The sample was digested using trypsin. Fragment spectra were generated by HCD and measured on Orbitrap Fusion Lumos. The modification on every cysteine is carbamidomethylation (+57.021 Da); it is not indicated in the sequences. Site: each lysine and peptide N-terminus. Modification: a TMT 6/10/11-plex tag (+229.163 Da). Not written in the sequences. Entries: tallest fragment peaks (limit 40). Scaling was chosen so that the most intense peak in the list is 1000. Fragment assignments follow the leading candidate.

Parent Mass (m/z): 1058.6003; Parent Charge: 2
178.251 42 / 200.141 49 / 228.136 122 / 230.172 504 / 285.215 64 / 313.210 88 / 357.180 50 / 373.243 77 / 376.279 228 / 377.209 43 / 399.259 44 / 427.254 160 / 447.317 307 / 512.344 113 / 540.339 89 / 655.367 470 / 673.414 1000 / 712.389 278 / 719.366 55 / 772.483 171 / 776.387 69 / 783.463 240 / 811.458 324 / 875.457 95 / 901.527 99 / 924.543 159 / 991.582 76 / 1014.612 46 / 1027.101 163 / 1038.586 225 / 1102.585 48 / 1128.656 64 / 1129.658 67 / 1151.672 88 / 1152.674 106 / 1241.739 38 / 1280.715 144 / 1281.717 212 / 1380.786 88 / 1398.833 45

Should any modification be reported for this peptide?
Yes. Present: oxidation on M1.

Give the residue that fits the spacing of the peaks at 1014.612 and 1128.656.
The match is asparagine (N): gap 114.044, residue mass 114.043.

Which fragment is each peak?
* 673.414 = y4
* 230.172 = whole tag
* 655.367 = b4-CH4SO
* 811.458 = b6-CH4SO
* 447.317 = y2
* 712.389 = b5-CH4SO
* 376.279 = y1
* 1038.586 = b8-CH4SO
* 1281.717 = b10-CH4SO isotope
* 772.483 = y5
* 427.254 = b2-CH4SO
* 924.543 = b7-CH4SO
* 1280.715 = b10-CH4SO
* 1152.674 = b9-CH4SO isotope
* 901.527 = y6
* 875.457 = b6
* 540.339 = b3-CH4SO
* 1151.672 = b9-CH4SO
* 776.387 = b5
* 1129.658 = y8 isotope
* 1128.656 = y8
* 719.366 = b4
* 357.180 = int. NIE
* 1102.585 = b8
* 1014.612 = y7
* 377.209 = b1
* 1241.739 = y9

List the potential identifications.
M[+15.9949]NLDGVINIEVPEAK
Reliability: 0.99

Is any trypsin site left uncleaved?
No missed cleavages.